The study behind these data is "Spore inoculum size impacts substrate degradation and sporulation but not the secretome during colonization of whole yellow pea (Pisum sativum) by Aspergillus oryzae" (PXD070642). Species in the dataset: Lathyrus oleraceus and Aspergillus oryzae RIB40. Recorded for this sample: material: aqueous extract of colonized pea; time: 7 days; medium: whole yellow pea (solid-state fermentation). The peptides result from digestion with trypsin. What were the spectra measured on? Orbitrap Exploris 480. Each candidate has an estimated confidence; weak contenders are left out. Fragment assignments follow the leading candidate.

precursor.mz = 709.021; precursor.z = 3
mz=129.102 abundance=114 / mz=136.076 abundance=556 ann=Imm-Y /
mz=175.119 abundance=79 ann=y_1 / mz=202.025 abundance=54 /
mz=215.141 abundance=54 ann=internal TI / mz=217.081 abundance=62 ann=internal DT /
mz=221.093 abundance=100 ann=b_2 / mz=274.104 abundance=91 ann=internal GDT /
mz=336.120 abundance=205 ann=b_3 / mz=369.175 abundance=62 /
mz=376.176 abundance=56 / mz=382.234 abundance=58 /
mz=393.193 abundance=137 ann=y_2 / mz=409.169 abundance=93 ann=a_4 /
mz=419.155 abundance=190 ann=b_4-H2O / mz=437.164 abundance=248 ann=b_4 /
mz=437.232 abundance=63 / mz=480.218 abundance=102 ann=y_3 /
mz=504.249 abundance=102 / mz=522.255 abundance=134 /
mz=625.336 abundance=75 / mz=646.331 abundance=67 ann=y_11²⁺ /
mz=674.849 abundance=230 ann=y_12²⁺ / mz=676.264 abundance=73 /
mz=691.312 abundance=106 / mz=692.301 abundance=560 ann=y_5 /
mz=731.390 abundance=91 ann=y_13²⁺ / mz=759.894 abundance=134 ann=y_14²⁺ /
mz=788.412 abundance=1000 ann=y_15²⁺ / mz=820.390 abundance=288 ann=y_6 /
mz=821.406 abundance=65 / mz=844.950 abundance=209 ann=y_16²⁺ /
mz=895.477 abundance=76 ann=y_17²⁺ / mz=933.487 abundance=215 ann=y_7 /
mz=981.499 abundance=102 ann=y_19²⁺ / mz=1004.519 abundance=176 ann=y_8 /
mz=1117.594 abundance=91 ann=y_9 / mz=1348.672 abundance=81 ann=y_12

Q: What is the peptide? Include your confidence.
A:
  YGDTIGGIGSSIAIKPDSW(diox)R (90%)

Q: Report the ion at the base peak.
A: That peak, m/z 788.412, is y_15²⁺: the last 15 residues (GGIGSSIAIKPDSWR), charge 2+.

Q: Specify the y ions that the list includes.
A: y1, y2, y3, y5, y6, y7, y8, y9, y11, y12, y13, y14, y15, y16, y17 and y19.